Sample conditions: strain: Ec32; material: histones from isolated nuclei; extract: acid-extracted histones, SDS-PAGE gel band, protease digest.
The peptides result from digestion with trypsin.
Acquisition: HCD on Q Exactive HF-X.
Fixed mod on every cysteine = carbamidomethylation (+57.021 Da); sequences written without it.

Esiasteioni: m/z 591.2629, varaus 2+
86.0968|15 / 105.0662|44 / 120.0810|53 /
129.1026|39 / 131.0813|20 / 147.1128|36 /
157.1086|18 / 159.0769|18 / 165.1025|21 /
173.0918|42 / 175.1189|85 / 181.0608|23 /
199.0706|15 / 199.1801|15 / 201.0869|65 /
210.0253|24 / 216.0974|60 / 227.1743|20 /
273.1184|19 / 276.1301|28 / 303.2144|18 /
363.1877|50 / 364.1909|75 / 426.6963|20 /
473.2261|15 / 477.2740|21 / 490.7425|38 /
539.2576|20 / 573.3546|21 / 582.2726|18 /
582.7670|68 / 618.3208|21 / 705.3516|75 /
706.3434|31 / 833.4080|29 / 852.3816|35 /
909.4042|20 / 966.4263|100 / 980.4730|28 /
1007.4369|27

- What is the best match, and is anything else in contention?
  SQGGPSEYNSR (99%)

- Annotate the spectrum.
  y1	175.12
y4	539.26
y7	852.38
y7²⁺	426.70
y8	909.40
y9	966.43
b2	216.10
b3	273.12
y1-H2O	157.11
b2-NH3	199.07